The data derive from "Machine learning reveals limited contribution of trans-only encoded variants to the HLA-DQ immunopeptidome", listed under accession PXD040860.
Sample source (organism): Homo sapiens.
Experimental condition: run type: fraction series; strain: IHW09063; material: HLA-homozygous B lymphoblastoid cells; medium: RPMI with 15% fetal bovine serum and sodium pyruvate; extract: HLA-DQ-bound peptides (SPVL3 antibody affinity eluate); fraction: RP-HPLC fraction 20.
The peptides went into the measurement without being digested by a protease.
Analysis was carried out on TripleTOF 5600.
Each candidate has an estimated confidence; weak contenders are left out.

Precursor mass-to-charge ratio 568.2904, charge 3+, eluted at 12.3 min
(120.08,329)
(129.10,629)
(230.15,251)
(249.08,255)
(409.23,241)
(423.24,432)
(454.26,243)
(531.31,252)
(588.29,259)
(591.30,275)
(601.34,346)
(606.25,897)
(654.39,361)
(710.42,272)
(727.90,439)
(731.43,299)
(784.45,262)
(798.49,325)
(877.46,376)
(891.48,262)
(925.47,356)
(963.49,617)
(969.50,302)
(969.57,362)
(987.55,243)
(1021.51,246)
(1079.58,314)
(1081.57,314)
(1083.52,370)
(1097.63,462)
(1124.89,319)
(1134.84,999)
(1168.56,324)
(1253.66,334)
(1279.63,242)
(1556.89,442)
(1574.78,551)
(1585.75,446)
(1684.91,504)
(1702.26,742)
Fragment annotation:
  120.08 imm F
  230.15 b2
  249.08 y2
  601.34 b5-17
  606.25 y5
  654.39 b11(2+)
  727.90 b12(2+)
  1021.51 y9-64
  1097.63 b9
  1168.56 y10-64
  1574.78 y13
Shortlist:
#1 KTLQFVKDHPLM[+15.9949]DD, probability 90%
Modifications: oxidation on M12; Theoretical neutral mass: 1701.8396 Da; Precursor error: +5.7 ppm; Bond coverage: 5 of 13; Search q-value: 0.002